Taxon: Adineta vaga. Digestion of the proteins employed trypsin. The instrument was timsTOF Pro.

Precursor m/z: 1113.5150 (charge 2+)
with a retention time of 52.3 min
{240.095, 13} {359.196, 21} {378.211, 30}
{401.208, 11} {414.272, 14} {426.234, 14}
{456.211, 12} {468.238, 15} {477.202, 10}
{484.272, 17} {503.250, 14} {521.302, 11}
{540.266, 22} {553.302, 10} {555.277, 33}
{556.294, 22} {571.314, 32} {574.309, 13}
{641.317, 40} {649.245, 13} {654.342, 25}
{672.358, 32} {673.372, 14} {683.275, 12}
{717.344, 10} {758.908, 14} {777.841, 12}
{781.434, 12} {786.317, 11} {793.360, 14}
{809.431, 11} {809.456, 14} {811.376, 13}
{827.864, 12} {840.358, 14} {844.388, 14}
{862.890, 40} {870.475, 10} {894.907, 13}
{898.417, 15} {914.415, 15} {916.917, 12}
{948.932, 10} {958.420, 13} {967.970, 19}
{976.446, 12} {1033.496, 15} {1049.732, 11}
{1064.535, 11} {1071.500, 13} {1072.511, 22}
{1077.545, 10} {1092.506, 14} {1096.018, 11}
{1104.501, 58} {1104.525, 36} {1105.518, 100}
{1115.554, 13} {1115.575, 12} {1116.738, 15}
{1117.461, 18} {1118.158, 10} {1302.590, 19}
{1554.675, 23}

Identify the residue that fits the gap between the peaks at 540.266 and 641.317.
Peak-to-peak difference 101.051; matches threonine (T), residue mass 101.048.

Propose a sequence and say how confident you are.
ETVATAVHDFEQEQTYTEK (almost certain, 99%)

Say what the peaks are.
359.196 y3-18 | 401.208 b4 | 540.266 y4 | 555.277 b6-18 | 641.317 y5 | 654.342 b7-18 | 672.358 b7 | 777.841 y12(2+) | 793.360 b14(2+) | 809.431 b8 | 862.890 y14(2+) | 898.417 y7 | 916.917 b16-17(2+) | 948.932 y16(2+) | 1071.500 b10 | 1104.501 p-18(2+) | 1302.590 y10 | 1554.675 y12